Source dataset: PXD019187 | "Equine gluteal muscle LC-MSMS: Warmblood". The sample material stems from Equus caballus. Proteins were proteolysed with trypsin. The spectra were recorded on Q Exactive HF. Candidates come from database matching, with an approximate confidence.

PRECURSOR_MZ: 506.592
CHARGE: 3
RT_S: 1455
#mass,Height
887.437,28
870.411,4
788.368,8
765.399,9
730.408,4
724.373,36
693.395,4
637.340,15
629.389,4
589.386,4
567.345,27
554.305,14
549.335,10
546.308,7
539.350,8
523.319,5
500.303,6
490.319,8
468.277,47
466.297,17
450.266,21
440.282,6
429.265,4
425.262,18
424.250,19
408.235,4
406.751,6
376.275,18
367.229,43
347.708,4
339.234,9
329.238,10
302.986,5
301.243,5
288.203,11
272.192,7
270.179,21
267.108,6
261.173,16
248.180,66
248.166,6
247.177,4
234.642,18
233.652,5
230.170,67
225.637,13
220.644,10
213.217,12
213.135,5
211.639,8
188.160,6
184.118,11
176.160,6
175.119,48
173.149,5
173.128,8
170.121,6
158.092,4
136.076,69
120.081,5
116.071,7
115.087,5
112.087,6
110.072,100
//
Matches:
- (+229.16)-HTVYSM(+15.99)EHIR 99%
Molecular formula: C63[13C]4H105N18[15N]O19S
Bond coverage: 8 of 9
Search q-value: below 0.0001
Source protein: Actinin alpha 3 (ACTN3, E7D103)
Protein positions: 720-729
Measured neutral mass: 1516.754 Da
Order not shown by the fragments: S5-M6
Ion assignments:
175.119,y1
288.203,y2
425.262,y3
213.135,y3 2+
554.305,y4
788.368,y6
367.229,b1
184.118,b1 2+
468.277,b2
234.642,b2 2+
567.345,b3
730.408,b4
158.092,y1-NH3
408.235,y3-NH3
637.340,y5-CH4SO
724.373,y6-CH4SO
887.437,y7-CH4SO
450.266,b2-H2O
225.637,b2-H2O 2+
549.335,b3-H2O
339.234,a1
440.282,a2
539.350,a3
267.108,internal EH
110.072,imm. H
112.087,imm. R-NH3
136.076,imm. Y
230.170,cleaved tag